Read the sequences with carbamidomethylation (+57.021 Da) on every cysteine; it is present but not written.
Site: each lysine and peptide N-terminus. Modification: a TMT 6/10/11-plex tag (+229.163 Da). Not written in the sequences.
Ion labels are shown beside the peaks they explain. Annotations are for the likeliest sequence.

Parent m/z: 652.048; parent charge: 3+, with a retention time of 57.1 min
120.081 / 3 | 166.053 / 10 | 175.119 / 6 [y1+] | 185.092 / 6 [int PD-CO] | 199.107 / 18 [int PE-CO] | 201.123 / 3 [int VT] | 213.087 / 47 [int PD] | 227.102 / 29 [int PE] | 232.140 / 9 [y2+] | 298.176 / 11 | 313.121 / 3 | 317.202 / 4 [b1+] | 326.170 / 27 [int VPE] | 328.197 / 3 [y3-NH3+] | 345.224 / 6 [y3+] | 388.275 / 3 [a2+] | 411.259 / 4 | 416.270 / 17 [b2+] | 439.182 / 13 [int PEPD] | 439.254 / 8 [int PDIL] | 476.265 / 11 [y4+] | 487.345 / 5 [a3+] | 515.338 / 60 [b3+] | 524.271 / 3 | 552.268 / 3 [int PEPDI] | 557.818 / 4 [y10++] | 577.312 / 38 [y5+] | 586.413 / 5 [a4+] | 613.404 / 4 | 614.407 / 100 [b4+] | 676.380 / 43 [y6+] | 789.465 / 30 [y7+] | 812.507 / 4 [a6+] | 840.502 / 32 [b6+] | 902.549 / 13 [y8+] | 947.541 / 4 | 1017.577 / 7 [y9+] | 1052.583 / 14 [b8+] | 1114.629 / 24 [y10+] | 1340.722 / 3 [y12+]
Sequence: SVVVPEPDILVTMLGR
Chance of being right: 99%
Other possibilities: none found
Elemental formula: C85[13C]4H153N20[15N]O25S; Cleavages seen: 14 of 15; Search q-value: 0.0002; Observed mass: 1953.122 Da; Order not fixed by the main ion series: P5-E6

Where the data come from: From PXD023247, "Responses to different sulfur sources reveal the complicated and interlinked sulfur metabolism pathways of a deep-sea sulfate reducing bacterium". The analysed material came from Oceanidesulfovibrio marinus. The proteins had been digested by trypsin. Mass spectrometer Q Exactive Plus, fragmentation HCD.